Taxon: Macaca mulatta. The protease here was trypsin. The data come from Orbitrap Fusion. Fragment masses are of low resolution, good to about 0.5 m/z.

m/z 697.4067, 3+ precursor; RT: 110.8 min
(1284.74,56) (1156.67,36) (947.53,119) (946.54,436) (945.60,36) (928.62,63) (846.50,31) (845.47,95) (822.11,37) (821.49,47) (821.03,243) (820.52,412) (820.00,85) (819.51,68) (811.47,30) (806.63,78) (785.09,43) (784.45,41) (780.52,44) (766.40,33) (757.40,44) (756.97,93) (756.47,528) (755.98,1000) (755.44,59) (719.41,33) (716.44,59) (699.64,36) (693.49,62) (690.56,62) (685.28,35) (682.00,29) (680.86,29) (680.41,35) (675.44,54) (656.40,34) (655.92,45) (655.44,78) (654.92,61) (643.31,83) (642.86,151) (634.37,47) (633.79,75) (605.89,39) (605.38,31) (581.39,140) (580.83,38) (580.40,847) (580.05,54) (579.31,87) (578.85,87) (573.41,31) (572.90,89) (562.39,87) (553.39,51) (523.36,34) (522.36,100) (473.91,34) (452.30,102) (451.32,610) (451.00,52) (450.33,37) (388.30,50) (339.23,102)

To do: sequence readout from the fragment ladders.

From precursor m/z 697.4067 and charge 3+, the neutral mass comes to 2089.198 Da.

The y series is read from the C-terminus and starts from water plus a proton (19.018):
y1 451.32: +432.30 = K(+304.21)
y2 580.40: +129.08 = E
y3 693.49: +113.09 = L/I
y4 806.63: +113.14 = L/I
Gap from the last y ion to MH+: 1283.58 = a stretch of undetermined residues

b series, reading in from the N-terminus, initial value a proton (1.007):
b2 553.39: +552.38 = a gap, perhaps F + T, or M(+15.99) + T, after taking off the terminal +304.21
b3 716.44: +163.05 = Y
b4 845.47: +129.03 = E
b5 946.54: +101.07 = T
b7 1156.67: +210.13 = a gap, perhaps L/I + P
b8 1284.74: +128.07 = Q

That gives <gap 552.38>YET<gap 210.13>QLLEK[+304.2071]; these steps do not settle the rest. L = Leu or Ile.

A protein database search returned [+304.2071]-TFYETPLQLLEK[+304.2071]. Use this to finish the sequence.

The gap of 552.38 is [+304.2071]-TF, calculated 552.323.
The gap of 210.13 is PL, calculated 210.137.
Total: 2089.196 Da calculated, 2089.198 Da from the precursor.

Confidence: very strong
Peak annotations:
451.32 → y1+
452.30 → y1+ iso1
522.36 → b6++
553.39 → b2+
562.39 → y2-H2O+
572.90 → y7++
578.85 → b7++
580.40 → y2+
642.86 → b8++
675.44 → y3-H2O+
693.49 → y3+
716.44 → b3+
755.98 → b10++
806.63 → y4+
811.47 → b11-H2O++
820.52 → b11++
845.47 → b4+
846.50 → b4+ iso1
946.54 → b5+
947.53 → b5+ iso1
1156.67 → b7+
1284.74 → b8+